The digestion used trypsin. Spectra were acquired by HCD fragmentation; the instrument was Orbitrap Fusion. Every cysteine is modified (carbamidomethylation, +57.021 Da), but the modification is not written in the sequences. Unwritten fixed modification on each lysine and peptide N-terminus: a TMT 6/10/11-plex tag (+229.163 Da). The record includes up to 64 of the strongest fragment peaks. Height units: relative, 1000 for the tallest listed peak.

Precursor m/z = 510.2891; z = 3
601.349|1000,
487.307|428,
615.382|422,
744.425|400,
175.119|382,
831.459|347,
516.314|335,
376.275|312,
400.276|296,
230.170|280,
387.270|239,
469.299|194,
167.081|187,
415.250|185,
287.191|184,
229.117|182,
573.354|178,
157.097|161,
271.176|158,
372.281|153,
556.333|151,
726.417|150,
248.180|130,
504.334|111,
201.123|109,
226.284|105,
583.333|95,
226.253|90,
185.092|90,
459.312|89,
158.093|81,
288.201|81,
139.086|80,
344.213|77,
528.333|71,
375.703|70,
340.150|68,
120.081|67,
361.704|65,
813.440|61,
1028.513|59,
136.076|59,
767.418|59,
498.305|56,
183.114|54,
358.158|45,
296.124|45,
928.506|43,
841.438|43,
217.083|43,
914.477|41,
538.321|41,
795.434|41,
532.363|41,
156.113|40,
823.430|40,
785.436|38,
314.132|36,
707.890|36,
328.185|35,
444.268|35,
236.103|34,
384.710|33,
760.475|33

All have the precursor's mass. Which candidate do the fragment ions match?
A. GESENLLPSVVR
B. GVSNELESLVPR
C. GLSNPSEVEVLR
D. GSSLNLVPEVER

C: GLSNPSEVEVLR. Number of matched b and y ions: 2 for A, 2 for B, 14 for C and 2 for D.

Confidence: confident
Annotation: int PS-28 at 157.10; y1-17 at 158.09; int PS-18 at 167.08; y1 at 175.12; int LS-18 at 183.11; int PS at 185.09; int LS at 201.12; int SE at 217.08; int EV at 229.12; cleaved tag at 230.17; y2-17 at 271.18; b1 at 287.19; y2 at 288.20; int PSE-18 at 296.12; int PSE at 314.13; int VEV at 328.19; int EVE-18 at 340.15; int EVE at 358.16; a2 at 372.28; y3 at 387.27; b2 at 400.28; a3 at 459.31; b3-18 at 469.30; b3 at 487.31; y4-18 at 498.31; y4 at 516.31; a4 at 573.35; b4-18 at 583.33; b4 at 601.35; y5 at 615.38; y6-18 at 726.42; y6 at 744.43; b6-18 at 767.42; b6 at 785.44; y7-18 at 813.44; y7 at 831.46; b7 at 914.48; y8 at 928.51